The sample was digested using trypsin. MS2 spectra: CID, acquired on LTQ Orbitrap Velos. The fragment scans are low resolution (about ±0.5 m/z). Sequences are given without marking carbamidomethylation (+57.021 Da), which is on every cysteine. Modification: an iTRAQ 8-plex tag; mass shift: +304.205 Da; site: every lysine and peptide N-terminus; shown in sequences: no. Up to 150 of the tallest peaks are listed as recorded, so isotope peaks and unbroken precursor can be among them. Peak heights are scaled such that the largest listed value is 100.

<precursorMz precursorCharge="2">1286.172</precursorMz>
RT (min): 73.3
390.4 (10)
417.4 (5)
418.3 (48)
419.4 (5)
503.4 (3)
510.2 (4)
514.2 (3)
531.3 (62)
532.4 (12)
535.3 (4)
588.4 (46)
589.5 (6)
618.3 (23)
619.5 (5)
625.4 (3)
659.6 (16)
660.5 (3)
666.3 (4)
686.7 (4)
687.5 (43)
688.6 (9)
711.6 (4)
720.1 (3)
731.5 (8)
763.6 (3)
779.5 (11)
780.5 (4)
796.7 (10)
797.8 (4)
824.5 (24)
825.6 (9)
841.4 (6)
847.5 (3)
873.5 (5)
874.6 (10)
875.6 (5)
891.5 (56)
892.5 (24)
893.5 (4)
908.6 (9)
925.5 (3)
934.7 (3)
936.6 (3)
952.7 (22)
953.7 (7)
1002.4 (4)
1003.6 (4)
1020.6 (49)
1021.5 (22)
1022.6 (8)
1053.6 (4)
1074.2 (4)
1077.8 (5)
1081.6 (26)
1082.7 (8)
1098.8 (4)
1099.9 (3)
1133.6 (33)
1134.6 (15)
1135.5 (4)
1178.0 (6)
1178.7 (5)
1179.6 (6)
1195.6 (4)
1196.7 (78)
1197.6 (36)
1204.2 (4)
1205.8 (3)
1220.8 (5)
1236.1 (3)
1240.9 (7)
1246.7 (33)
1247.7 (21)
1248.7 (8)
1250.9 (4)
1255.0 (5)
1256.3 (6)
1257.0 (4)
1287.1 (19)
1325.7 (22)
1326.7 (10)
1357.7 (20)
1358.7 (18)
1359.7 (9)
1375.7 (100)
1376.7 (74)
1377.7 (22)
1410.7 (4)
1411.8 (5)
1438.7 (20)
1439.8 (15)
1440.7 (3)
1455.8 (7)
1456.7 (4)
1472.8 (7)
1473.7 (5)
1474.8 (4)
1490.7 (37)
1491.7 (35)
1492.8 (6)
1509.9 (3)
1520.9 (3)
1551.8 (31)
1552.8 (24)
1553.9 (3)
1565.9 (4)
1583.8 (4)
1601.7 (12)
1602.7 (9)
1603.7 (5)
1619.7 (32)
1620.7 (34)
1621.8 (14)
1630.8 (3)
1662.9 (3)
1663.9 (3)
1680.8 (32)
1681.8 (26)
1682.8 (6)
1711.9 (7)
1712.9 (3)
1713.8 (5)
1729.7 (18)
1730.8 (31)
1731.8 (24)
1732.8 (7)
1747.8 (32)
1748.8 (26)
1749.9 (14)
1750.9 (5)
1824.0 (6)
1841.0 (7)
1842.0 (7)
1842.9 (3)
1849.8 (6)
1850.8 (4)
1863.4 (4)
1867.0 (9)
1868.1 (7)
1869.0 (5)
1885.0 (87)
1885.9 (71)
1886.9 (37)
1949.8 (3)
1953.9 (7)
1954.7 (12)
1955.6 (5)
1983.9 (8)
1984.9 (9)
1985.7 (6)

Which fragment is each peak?
531.3 y5, 618.3 y6 +S, 731.5 y7 +L, 891.5 y8 +C, 1020.6 y9 +E, 1133.6 y10 +L, 1246.7 y11 +L, 1375.7 y12 +E, 1490.7 y13 +D, 1619.7 y14 +E, 1747.8 y15 +Q, 874.6 y15^2, 1885.0 y16 +H, 1983.9 y17 +V, 418.3 b1 +I, 588.4 b3 +IG, 687.5 b4 +V, 824.5 b5 +H, 952.7 b6 +Q, 1081.6 b7 +E, 1196.7 b8 +D, 1325.7 b9 +E, 1438.7 b10 +L, 1551.8 b11 +L, 1680.8 b12 +E, 1841.0 b13 +C, 514.2 y5-NH3, 1002.4 y9-H2O, 1357.7 y12-H2O, 1472.8 y13-H2O, 1601.7 y14-H2O, 1729.7 y15-H2O, 1730.8 y15-NH3, 1178.7 b8-H2O, 1179.6 b8-NH3, 1662.9 b12-H2O, 1824.0 b13-NH3, 390.4 a1, 503.4 a2, 659.6 a4, 1053.6 a7, 419.4 b1 iso1, 532.4 y5 iso1, 589.5 b3 iso1, 619.5 y6 iso1, 688.6 b4 iso1, 825.6 b5 iso1, 892.5 y8 iso1, 953.7 b6 iso1, 1021.5 y9 iso1, 1082.7 b7 iso1, 1134.6 y10 iso1, 1197.6 b8 iso1, 1247.7 y11 iso1, 1326.7 b9 iso1, 1358.7 y12-H2O iso1, 1376.7 y12 iso1, 1439.8 b10 iso1, 1491.7 y13 iso1, 1552.8 b11 iso1, 1620.7 y14 iso1, 1681.8 b12 iso1, 1731.8 y15-NH3 iso1, 1748.8 y15 iso1, 1842.0 b13 iso1, 1885.9 y16 iso1, 1984.9 y17 iso1

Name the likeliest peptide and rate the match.
IIGVHQEDELLECLSPATSR
Certainty: 99%
Other possibilities: nothing close

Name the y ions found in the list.
y5, y6, y7, y8, y9, y10, y11, y12, y13, y14, y15, y16 and y17.

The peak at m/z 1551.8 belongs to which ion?
The identity of the m/z 1551.8 peak is b11: the first 11 residues (IIGVHQEDELL), charge 1+.